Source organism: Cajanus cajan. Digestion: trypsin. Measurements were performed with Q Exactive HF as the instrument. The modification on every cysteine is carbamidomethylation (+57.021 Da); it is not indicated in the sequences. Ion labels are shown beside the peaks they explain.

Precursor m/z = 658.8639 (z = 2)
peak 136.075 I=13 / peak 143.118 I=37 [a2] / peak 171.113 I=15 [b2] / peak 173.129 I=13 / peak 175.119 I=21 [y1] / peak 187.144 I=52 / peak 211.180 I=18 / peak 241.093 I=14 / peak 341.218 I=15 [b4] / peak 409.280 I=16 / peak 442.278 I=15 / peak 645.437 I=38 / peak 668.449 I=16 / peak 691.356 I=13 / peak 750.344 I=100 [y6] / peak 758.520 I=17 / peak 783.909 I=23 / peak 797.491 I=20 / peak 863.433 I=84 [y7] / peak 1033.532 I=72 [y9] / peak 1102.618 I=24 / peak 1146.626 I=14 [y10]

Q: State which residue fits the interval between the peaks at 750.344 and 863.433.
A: They sit 113.089 apart, and that matches leucine or isoleucine (L/I) (residue mass 113.084).

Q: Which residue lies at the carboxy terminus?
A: Arginine, written R.

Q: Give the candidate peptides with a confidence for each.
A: GLLGLLSVEEMR, probability 99%

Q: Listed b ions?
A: b2 and b4.

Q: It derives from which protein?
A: Mitochondrial proton/calcium exchanger protein (KK1_018736, A0A151TAT4), residues 445 to 456.